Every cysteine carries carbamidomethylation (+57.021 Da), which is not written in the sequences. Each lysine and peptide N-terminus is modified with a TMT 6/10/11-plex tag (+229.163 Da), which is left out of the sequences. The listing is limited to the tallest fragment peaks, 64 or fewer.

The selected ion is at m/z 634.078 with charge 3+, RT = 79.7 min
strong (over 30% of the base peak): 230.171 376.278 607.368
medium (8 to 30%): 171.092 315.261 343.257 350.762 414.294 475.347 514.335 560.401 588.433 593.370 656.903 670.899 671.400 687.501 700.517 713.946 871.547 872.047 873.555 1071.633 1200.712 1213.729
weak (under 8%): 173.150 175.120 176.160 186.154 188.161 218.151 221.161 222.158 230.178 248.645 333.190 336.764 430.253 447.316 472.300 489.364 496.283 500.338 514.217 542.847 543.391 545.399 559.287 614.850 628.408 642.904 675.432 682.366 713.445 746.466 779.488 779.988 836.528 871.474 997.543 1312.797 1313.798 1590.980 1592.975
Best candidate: LKPTEGEVIVK
Confidence in the match: confident
Molecular formula: C79[13C]12H157N16[15N]3O23; Calculated monoisotopic mass: 1899.2013 Da; Share of listed intensity explained: 57%; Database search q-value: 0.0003; From protein: ABC transporter related (Dhaf_3888, B8FSB6); Location: 369-379; Taxon: Desulfitobacterium hafniense; Precursor neutral mass: 1899.212 Da; Cleavage: one end was not made by the enzyme; Residues the ladder does not order: P3-E5
Matched peaks:
230.171: whole tag
315.261: a1+
343.257: b1+
350.762: b2++
376.278: y1+
475.347: y2+
514.217: int(PTEGE)
514.335: b5++
542.847: b6++
588.433: y3+
607.368: b7++
628.408: prec-NH3+++
656.903: b8++
687.501: y4+
700.517: b2+
713.445: b9++
713.946: b9++ M+1
779.488: y10++
779.988: y10++ M+1
1200.712: y9+
1213.729: b7+
1312.797: b8+
1313.798: b8+ M+1

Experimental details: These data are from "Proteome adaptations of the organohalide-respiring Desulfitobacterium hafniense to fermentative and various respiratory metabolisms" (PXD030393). This sample is of Desulfitobacterium hafniense DCB-2 origin. Sample details: strain: DCB-2; material: cells; extract: OFF-Gel peptide fraction; fraction: 07. For digestion, trypsin was used. The instrument was Orbitrap Fusion Lumos, and the fragmentation method was HCD.